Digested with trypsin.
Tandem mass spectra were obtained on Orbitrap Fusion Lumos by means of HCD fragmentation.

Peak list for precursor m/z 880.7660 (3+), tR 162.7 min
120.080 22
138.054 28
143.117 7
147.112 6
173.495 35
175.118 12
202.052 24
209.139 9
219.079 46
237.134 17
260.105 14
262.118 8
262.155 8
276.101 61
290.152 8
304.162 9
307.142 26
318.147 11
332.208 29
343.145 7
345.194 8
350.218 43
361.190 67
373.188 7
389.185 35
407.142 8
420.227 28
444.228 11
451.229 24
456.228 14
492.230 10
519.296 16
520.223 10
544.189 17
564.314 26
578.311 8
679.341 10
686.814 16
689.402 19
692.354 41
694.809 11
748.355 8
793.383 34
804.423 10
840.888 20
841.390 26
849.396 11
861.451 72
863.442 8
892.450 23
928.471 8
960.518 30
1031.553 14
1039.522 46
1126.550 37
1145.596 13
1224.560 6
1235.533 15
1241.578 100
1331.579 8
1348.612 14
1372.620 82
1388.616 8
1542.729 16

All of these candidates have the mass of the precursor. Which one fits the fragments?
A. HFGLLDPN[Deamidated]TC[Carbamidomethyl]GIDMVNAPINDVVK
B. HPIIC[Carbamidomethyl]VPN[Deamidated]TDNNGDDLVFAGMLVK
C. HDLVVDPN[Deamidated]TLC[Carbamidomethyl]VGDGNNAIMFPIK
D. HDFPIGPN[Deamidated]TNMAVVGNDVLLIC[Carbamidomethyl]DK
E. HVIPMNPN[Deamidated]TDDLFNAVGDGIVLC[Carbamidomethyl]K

Option E: HVIPMNPN[Deamidated]TDDLFNAVGDGIVLC[Carbamidomethyl]K. Matched ions (b and y): 1 for A, 1 for B, 3 for C, 1 for D and 18 for E.

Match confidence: 90%
Interpreted peaks:
- y8, 861.451
- b3, 350.218
- b6, 692.354
- y9, 960.518
- b3-H2O, 332.208
- y3, 420.227
- y2, 307.142
- b15 2+ 13C, 841.390
- immonium F, 120.080
- b15 2+, 840.888
- y6, 689.402
- b2, 237.134
- PN[Deamidated]TDD internal, 544.189
- y4, 519.296
- b11, 1235.533
- b12, 1348.612
- IPMN internal, 456.228
- y10, 1031.553
- y11, 1145.596
- y7, 804.423
- a2, 209.139
- b13 2+, 748.355
- b12-NH3, 1331.579
- b5, 578.311
- PMN internal, 343.145
- VLC[Carbamidomethyl] internal, 373.188
- y1, 147.112